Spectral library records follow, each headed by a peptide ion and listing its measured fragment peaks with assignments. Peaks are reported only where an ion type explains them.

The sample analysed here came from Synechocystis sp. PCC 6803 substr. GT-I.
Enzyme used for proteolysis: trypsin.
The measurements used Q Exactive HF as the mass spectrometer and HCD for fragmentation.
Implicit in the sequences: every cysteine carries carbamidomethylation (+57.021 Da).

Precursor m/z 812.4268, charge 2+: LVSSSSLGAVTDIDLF
120.08, 67.96 [F immonium]
166.09, 73.98 [y(1)]
185.16, 62.29 [a(2)]
213.16, 58.91 [b(2)]
279.17, 73.59 [y(2)]
300.19, 7.48 [b(3)]
316.15, 11.92 [int VTD]
329.18, 19.30 [int SLGA]
330.17, 9.75 [int TDI]
342.20, 8.79 [int IDL]
344.15, 52.79 [int DID]
369.21, 9.91 [b(4)-H2O]
445.19, 100.00 [int TDID]
543.28, 9.28 [b(6)-H2O]
656.36, 21.77 [b(7)-H2O]
674.37, 19.07 [b(7)]
713.38, 7.70 [b(8)-H2O]
731.39, 19.76 [b(8)]
784.42, 44.36 [b(9)-H2O]
802.43, 63.99 [b(9)]
883.49, 20.41 [b(10)-H2O]
901.50, 39.91 [b(10)]
984.53, 9.89 [b(11)-H2O]
1002.54, 12.04 [b(11)]
1099.56, 10.98 [b(12)-H2O]
1117.57, 31.85 [b(12)]
1345.68, 23.71 [b(14)]
Match probability: 99%

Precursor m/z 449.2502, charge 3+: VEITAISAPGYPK
102.06, 2.12 [E immonium]
129.10, 14.17 [y(1)-H2O]
130.09, 3.44 [y(1)-NH3]
131.08, 13.05 [int SA-CO]
136.08, 7.59 [Y immonium]
145.10, 3.52 [int TA-CO]
147.11, 9.27 [y(1)]
155.08, 17.63 [int PG]
159.08, 8.07 [int SA]
173.09, 7.15 [int TA]
187.14, 11.24 [int IT-CO]
197.13, 12.22 [int IT-H2O]
201.12, 26.37 [a(2)]
215.14, 13.89 [int IT]
226.16, 15.58 [y(2)-H2O]
227.14, 1.97 [y(2)-NH3]
229.12, 33.23 [b(2)]
243.13, 1.81 [int EI]
244.17, 80.42 [y(2)]
254.15, 9.29 [int AIS-H2O]
268.17, 9.90 [int ITA-H2O]
272.16, 5.37 [int AIS]
281.16, 73.97 [y(5)++]
286.18, 4.24 [int ITA]
308.16, 4.55 [y(6)-NH3++]
313.15, 1.68 [int SAPG]
318.14, 19.64 [int PGY]
326.17, 5.64 [int EIT-H2O]
342.20, 7.64 [b(3)]
344.18, 1.73 [int EIT]
389.18, 1.82 [int APGY]
407.23, 8.42 [y(3)]
425.24, 7.04 [b(4)-H2O]
443.25, 6.98 [b(4)]
464.25, 18.16 [y(4)]
486.29, 9.06 [a(5)]
494.26, 1.97 [y(10)-NH3++]
496.28, 17.15 [b(5)-H2O]
514.29, 24.00 [b(5)]
561.30, 100.00 [y(5)]
627.37, 4.06 [b(6)]
632.34, 11.18 [y(6)]
696.39, 1.89 [b(7)-H2O]
719.37, 28.69 [y(7)]
Match probability: 99%